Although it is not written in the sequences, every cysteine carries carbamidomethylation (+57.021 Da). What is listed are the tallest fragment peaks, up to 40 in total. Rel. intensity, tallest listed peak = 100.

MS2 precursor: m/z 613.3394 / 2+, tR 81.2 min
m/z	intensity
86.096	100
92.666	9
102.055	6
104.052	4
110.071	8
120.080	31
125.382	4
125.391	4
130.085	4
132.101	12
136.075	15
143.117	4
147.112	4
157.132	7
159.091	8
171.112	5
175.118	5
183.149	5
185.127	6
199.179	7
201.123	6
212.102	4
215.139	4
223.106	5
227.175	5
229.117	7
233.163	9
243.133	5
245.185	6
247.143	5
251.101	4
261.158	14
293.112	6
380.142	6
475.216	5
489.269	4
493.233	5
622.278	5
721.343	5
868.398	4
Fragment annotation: 132.10 is y1 +L | 245.19 is y2 +I | 261.16 is b2 +LF | 489.27 is b4 +VE | 868.40 is b7 +SYE | 227.18 is y2-H2O | 721.34 is b6-H2O | 233.16 is a2 | 201.12 is internal VE-CO | 215.14 is internal EL-CO | 223.11 is internal SY-CO | 229.12 is internal VE | 243.13 is internal EL | 247.14 is internal FV | 251.10 is internal SY | 293.11 is internal YE | 380.14 is internal ESY | 86.10 is Imm-L/I | 102.06 is Imm-E | 120.08 is Imm-F | 136.08 is Imm-Y
Shortlist:
* LFVESYELIL | very high, 99%
PTMs: none
Chemical formula: C60H92N10O17
Monoisotopic mass: 1224.6642 Da
Bonds covered: 5 of 9
Organism: Homo sapiens
Peptide ends: one end was not made by the enzyme
Stretches of unproven order: L1-F2, V3-E4, S5-E7

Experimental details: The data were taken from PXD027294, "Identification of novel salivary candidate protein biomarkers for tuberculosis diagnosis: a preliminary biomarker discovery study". The sample originates from Homo sapiens. The sample: material: saliva. Proteins were cut into peptides with trypsin. Spectra were recorded on Q Exactive using HCD fragmentation.